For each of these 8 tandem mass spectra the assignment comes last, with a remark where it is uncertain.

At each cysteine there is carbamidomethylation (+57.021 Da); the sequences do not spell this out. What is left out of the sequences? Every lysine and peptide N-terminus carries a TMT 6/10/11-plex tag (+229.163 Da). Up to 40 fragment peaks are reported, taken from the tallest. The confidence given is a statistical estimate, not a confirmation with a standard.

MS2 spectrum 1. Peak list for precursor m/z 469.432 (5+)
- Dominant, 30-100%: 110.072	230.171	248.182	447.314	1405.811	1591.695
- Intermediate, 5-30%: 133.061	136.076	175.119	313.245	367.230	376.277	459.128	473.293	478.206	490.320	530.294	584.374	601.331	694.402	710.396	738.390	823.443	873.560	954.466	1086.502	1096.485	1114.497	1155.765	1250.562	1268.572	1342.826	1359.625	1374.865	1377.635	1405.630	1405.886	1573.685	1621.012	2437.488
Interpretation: no confident match

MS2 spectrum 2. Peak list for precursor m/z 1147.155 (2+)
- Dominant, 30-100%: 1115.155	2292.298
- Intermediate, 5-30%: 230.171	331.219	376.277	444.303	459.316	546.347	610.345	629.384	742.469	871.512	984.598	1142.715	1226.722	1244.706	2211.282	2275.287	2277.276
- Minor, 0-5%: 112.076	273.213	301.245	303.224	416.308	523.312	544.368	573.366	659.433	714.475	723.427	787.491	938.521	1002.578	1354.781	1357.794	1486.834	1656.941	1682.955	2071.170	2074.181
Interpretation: no peptide assigned

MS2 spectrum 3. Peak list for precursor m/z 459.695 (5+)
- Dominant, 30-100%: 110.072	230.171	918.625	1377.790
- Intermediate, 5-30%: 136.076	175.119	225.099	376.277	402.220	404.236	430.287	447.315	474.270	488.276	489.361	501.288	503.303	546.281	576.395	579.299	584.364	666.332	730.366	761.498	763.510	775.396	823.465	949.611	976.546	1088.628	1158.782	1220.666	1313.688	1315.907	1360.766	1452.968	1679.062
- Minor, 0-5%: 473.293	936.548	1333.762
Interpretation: SSVIPEHPKKQK (favoured, 75%) / anything else (outside chance, 25%)
Peaks accounted for: 110.072 imm H, 230.171 cleaved tag, 376.277 y1, 404.236 b2, 503.303 b3, 1315.907 y5, 1452.968 y6, 1679.062 y8

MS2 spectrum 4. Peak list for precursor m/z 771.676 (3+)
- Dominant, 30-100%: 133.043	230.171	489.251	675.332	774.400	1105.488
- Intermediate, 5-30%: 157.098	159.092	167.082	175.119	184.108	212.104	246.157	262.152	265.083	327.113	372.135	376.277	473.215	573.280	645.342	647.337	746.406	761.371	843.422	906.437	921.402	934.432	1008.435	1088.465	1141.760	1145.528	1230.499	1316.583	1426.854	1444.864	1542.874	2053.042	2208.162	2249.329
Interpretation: unassigned

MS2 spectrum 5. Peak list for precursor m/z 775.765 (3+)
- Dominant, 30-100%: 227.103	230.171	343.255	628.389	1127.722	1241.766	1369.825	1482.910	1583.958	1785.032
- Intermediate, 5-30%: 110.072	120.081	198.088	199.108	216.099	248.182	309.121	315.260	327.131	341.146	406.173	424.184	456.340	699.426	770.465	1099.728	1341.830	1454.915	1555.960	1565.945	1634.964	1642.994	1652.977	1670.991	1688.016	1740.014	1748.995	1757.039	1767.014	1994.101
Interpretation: not identified

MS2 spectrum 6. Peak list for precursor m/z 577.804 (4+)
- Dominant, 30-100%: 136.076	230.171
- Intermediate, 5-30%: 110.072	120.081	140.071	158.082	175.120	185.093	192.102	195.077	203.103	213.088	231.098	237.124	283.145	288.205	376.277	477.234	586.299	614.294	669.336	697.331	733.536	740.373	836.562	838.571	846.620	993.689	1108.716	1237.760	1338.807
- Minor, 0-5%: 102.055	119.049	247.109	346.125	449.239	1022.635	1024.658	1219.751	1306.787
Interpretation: SCHTAVELFKNVCER (outside chance, 35%) / anything else (favoured, 65%)
Peaks accounted for: 102.055 imm E, 110.072 imm H, 120.081 imm F, 175.120 y1, 230.171 cleaved tag, 449.239 a2, 477.234 b2, 586.299 a3, 614.294 b3, 697.331 b4-H2O

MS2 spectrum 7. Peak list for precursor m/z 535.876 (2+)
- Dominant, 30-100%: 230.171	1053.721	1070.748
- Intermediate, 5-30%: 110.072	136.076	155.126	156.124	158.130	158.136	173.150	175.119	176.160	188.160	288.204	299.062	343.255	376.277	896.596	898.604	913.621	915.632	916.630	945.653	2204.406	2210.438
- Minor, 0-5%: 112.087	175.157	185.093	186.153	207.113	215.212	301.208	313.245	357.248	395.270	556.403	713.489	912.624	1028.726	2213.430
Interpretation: unassigned

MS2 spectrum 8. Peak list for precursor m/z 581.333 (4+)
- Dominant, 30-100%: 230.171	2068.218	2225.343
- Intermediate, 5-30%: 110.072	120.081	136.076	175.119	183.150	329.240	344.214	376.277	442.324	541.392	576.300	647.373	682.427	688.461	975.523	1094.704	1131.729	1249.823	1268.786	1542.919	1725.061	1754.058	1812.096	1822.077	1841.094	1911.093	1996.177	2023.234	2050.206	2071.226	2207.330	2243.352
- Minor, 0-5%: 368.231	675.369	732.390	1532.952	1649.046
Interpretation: unidentified

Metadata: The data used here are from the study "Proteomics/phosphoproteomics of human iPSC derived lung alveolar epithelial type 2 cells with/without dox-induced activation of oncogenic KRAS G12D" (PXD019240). Organism of origin: Homo sapiens. Proteolytic enzyme: trypsin. Acquisition instrument: Q Exactive HF-X. Fragment peaks have been charge-reduced to 1+ wherever their charge could be determined.